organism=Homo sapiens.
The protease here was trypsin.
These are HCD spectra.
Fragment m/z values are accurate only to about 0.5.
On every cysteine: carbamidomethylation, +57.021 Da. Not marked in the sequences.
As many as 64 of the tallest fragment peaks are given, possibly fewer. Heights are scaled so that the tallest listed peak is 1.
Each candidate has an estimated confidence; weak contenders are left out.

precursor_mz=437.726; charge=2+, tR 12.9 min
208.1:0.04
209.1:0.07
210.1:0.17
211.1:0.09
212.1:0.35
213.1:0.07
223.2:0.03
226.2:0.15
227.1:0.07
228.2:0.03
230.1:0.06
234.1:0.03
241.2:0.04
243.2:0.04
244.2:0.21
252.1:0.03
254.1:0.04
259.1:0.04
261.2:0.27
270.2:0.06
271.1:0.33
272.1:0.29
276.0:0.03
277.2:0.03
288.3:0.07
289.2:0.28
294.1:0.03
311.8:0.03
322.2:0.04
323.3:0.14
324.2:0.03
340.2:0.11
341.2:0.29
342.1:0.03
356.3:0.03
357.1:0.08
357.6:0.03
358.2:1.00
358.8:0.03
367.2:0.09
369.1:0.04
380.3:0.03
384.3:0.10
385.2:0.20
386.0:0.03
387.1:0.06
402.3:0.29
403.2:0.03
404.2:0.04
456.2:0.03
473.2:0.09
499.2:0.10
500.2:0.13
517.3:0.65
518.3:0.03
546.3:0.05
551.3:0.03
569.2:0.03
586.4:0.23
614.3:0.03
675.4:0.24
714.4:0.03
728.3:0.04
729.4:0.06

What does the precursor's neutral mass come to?
873.437 Da [(m/z − 1.00728) × 2].

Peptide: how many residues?
A total of 7 residues.

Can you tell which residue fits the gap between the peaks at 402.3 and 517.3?
Gap 115.0: aspartate (D), residue mass 115.0.

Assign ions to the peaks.
358.2 [y3], 473.2 [y4], 586.4 [y5], 714.4 [y6], 289.2 [b2], 402.3 [b3], 517.3 [b4], 614.3 [b5], 728.3 [b6], 244.2 [y2-NH3], 340.2 [y3-H2O], 341.2 [y3-NH3], 271.1 [b2-H2O], 384.3 [b3-H2O], 385.2 [b3-NH3], 499.2 [b4-H2O], 500.2 [b4-NH3], 261.2 [y2 or a2], 403.2 [b3+i], 518.3 [b4+i]

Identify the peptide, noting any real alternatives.
  CKLDPNK 99%

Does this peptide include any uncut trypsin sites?
Count: 1. Location: after K2.

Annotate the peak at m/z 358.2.
You are looking at y3 at m/z 358.2, which corresponds to the last 3 residues (PNK), charge 1+.

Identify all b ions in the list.
b2, b3, b4, b5 and b6.